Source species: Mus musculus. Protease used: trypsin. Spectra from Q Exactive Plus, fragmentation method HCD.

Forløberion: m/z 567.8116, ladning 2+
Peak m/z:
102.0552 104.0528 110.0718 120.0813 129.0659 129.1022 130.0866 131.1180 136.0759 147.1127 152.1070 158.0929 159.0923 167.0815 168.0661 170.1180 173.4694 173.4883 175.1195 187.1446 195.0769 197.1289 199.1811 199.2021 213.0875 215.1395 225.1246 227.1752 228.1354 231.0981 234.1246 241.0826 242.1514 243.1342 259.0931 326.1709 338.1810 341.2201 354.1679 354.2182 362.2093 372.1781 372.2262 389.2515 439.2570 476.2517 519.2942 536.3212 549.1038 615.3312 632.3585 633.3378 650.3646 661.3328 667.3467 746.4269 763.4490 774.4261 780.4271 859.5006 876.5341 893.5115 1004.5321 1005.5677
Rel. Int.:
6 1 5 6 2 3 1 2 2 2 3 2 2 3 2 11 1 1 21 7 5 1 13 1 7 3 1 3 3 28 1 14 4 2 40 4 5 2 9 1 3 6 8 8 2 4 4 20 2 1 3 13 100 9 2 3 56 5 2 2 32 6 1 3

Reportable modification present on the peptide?
Yes. To be listed: hydroxyisobutyrylation on K7.

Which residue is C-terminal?
Arginine [R].

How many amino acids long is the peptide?
Number of residues: 8.

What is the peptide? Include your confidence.
1. EELINFK[hydroxyisobutyryl]R (90%)

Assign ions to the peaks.
mz,ion
102.0552,a(1)
120.0813,F immonium
158.0929,y(1)-NH3
175.1195,y(1)
199.1811,int(LI-CO)
215.1395,int(EL-CO)
225.1246,int(EL-H2O)
227.1752,int(LI)
228.1354,int(IN)
231.0981,a(2)
241.0826,b(2)-H2O
243.1342,int(EL)
259.0931,b(2)
341.2201,int(LIN)
354.1679,b(3)-H2O
362.2093,int(FK[hydroxyisobutyryl])
372.1781,b(3)
372.2262,y(2)-NH3
389.2515,y(2)
476.2517,int(NFK[hydroxyisobutyryl])
519.2942,y(3)-NH3
536.3212,y(3)
632.3585,y(4)-H2O
633.3378,y(4)-NH3
650.3646,y(4)
746.4269,y(5)-NH3
763.4490,y(5)
859.5006,y(6)-NH3
876.5341,y(6)
1005.5677,y(7)

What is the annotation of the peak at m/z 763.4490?
The peak at m/z 763.4490 is y(5): the last 5 residues (INFKR), charge 1+.